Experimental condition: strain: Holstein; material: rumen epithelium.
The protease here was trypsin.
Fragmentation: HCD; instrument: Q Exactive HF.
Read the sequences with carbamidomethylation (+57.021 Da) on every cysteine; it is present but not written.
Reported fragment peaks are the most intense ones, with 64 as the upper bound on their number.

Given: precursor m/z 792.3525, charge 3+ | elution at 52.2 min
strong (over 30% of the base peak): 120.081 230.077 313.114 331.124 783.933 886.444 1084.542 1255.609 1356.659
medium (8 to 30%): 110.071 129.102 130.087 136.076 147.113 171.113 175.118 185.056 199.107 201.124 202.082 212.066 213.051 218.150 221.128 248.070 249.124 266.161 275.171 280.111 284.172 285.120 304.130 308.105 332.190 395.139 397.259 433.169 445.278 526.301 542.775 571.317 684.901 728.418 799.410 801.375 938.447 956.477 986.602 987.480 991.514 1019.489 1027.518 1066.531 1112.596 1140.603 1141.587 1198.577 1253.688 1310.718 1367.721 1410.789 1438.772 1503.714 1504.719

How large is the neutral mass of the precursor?
2374.036 Da. Working: subtract the proton mass 1.00728 from the m/z, then multiply by 3.

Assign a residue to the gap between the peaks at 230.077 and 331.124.
Here the gap is 101.047, a match for threonine (T) with its residue mass of 101.048.

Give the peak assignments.
y9	1084.542
b2	230.077
b3-H2O	313.114
imm(F)	120.081
y7	886.444
y11	1255.609
b3	331.124
y12	1356.659
y9²⁺	542.775
internal SC	248.070
y1	147.113
y1-H2O	129.102
y2	284.172
internal TF-CO	221.128
y8	987.480
internal FSC	395.139
imm(H)	110.071
y10	1198.577
internal PT-CO	171.113
internal TF	249.124
a2	202.082
b2-NH3	213.051
y9-H2O	1066.531
y6	799.410
internal CF-CO	280.111
b2-H2O	212.066
y4	526.301
y13+i	1504.719
y3	397.259
y13	1503.714
y1-NH3	130.087
internal CF	308.105
internal PT	199.107
y2-H2O	266.161

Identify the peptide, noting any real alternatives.
DNTFSCFFTGNPTSCLELHK [99%]

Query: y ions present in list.
y1, y2, y3, y4, y6, y7, y8, y9, y10, y11, y12 and y13.

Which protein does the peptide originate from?
Fibroblast growth factor-binding protein 1 (FGFBP1, Q9MZ06), residues 92 to 111 (other genes whose proteins hold it: 1).